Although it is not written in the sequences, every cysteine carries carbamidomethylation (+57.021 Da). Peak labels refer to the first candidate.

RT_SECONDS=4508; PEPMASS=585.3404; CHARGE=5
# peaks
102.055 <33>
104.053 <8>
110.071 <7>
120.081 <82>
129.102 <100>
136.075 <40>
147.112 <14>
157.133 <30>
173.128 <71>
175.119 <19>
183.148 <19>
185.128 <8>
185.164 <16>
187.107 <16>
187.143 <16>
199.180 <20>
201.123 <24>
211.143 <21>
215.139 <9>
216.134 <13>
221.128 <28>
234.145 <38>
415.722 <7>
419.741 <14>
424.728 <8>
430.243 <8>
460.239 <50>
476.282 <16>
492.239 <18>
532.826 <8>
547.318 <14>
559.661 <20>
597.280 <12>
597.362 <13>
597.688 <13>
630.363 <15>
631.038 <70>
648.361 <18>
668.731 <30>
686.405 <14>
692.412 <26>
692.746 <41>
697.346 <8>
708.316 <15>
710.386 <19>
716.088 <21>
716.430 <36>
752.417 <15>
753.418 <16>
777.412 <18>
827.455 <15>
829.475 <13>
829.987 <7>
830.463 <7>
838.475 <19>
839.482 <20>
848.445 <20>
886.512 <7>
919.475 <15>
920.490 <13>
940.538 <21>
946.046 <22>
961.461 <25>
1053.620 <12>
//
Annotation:
y1: 147.112
y2: 234.145
y4: 460.239
y6: 710.386
y7: 838.475
y7 2+: 419.741
y9 2+: 532.826
y14 3+: 559.661
y16 2+: 946.046
y16 3+: 631.038
y17 3+: 668.731
y18 3+: 692.412
y19 3+: 716.088
b2: 201.123
b4: 476.282
b5: 547.318
b7: 777.412
b8: 848.445
b8 2+: 424.728
b9: 919.475
y1-H2O: 129.102
y2-H2O: 216.134
y14-H2O 2+: 829.987
y14-NH3 2+: 830.463
y15-H2O 2+: 886.512
b6-H2O: 630.363
b8-H2O 2+: 415.722
a2: 173.128
internal AI-CO: 157.133
internal AI: 185.128
internal IT-CO: 187.143
internal IT: 215.139
imm E: 102.055
imm H: 110.071
imm F: 120.081
y18 3+ isotope: 692.746
Best match: SLKFATEAAITILRIDDLIKLHPESK, 99%
Modified residues: none | Molecular formula: C133H224N34O39 | Theoretical neutral mass: 2921.6590 Da | Error: +2.3 ppm | Share of listed intensity explained: 65% | Backbone bonds with an ion: 14 of 25 | Taxon: Homo sapiens | Order not shown by the fragments: S1-L2, K3-F4, T6-E7, T11-I12, L13-D17, L21-H22, P23-E24

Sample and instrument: Organism: Homo sapiens. Part of the Human Proteome Project chromosome-centric effort to find missing proteins in ejaculated human spermatozoa. Sperm proteins were fractionated and analysed by shotgun LC-MS/MS, with candidate missing proteins validated by targeted LC-SRM and antibody-based methods. Experimental condition: material: ejaculated spermatozoa. Digest: trypsin. Fragmentation = HCD.